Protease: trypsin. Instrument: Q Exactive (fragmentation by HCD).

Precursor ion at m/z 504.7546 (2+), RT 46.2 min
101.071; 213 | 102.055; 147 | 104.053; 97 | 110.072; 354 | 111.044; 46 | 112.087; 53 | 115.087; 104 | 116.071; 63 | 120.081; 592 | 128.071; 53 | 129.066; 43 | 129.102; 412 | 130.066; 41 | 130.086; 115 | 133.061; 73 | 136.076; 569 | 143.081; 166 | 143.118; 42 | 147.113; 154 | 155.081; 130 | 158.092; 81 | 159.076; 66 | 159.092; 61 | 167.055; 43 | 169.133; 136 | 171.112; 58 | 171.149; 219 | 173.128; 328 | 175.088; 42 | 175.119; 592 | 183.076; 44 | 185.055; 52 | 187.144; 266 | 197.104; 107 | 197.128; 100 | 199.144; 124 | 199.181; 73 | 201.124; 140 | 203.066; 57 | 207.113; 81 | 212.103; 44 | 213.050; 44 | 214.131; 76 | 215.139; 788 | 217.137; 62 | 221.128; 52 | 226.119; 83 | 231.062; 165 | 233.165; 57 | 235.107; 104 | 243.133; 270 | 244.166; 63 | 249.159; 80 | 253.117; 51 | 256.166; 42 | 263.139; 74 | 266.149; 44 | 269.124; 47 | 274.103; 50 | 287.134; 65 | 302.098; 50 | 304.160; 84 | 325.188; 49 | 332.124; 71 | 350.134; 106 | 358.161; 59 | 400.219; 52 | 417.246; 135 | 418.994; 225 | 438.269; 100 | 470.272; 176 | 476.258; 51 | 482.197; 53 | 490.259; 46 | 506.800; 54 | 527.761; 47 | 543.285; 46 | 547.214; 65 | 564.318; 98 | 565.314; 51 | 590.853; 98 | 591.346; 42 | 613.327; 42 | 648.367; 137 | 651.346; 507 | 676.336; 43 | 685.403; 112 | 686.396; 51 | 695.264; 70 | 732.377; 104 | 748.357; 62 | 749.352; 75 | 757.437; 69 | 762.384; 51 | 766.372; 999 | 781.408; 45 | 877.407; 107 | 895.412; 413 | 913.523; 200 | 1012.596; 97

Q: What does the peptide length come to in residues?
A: Peptide length = 8 residues.

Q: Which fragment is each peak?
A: 175.119 (y1); 304.160 (y2); 417.246 (y3); 564.318 (y4); 651.346 (y5); 766.372 (y6); 895.412 (y7); 243.133 (b2); 358.161 (b3); 158.092 (y1-NH3); 287.134 (y2-NH3); 400.219 (y3-NH3); 748.357 (y6-H2O); 749.352 (y6-NH3); 877.407 (y7-H2O); 215.139 (a2); 332.124 (internal DSF-H2O); 350.134 (internal DSF); 102.055 (immonium E); 112.087 (immonium R-NH3); 120.081 (immonium F)

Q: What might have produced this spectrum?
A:
1. LEDSFIER - firm

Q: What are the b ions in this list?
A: b2 and b3.

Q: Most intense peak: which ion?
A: m/z 766.372 represents y6, namely the last 6 residues (DSFIER), charge 1+.